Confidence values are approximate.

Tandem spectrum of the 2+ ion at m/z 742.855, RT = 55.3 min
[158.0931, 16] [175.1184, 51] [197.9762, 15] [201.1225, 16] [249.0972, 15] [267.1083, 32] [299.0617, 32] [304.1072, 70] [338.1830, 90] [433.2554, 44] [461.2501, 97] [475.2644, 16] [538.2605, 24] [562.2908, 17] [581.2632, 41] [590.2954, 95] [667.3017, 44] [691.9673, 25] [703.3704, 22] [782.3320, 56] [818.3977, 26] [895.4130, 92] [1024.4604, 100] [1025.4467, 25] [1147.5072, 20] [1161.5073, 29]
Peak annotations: 175.1184 (y1 +R); 338.1830 (y2 +Y); 538.2605 (y4 +AE); 667.3017 (y5 +E); 782.3320 (y6 +D); 895.4130 (y7 +L); 1024.4604 (y8 +E); 1161.5073 (y9 +H); 581.2632 (y9++); 461.2501 (b4); 590.2954 (b5 +E); 703.3704 (b6 +L); 818.3977 (b7 +D); 1147.5072 (b10 +EAE); 158.0931 (y1-NH3); 433.2554 (a4); 249.0972 (int(HE-H2O)); 267.1083 (int(HE))
Top hit: [Gln->pyro-Glu]-QLVHELDEAEYR
Chance of being right: 99%
Modifications: cyclisation to pyroglutamate on the N-terminus
Molecular formula: C65H97N17O23
Calculated monoisotopic mass: 1483.6943 Da
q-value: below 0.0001

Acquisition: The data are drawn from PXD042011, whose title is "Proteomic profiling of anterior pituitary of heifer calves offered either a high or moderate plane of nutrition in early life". Sample organism: Bos taurus. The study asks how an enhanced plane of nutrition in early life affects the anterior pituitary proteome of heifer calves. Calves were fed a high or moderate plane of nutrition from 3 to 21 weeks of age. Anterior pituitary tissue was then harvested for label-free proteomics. Protease used: trypsin. MS instrument: Q Exactive HF | fragmentation: HCD.